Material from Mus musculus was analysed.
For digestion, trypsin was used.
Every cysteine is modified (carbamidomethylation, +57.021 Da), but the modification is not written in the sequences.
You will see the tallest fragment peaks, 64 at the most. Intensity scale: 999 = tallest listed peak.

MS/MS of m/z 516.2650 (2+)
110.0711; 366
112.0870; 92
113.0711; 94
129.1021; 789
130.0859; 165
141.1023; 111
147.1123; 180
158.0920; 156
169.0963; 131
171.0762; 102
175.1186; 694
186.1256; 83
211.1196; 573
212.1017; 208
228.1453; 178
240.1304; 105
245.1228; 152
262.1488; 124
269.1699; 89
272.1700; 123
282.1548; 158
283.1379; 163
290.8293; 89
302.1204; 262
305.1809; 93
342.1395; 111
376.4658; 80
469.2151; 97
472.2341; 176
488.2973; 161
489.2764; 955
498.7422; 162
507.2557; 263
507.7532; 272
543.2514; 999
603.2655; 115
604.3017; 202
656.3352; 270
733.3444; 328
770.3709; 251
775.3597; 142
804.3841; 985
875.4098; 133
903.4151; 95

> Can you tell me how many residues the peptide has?
It contains 9 residues.

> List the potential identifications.
ARAEDLNSR
Posterior probability: 0.99
Runners-up: none in contention

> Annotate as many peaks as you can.
| m/z | ion |
|---|---|
| 112.0870 | imm R-NH3 |
| 158.0920 | y1-NH3 |
| 175.1186 | y1 |
| 211.1196 | b2-NH3 |
| 228.1453 | b2 |
| 245.1228 | y2-NH3 |
| 262.1488 | y2 |
| 282.1548 | b3-NH3 |
| 472.2341 | y8-NH3^2 |
| 489.2764 | y4 |
| 507.2557 | p-H2O^2 |
| 507.7532 | p-NH3^2 |
| 543.2514 | b5 |
| 604.3017 | y5 |
| 656.3352 | b6 |
| 733.3444 | y6 |
| 770.3709 | b7 |
| 804.3841 | y7 |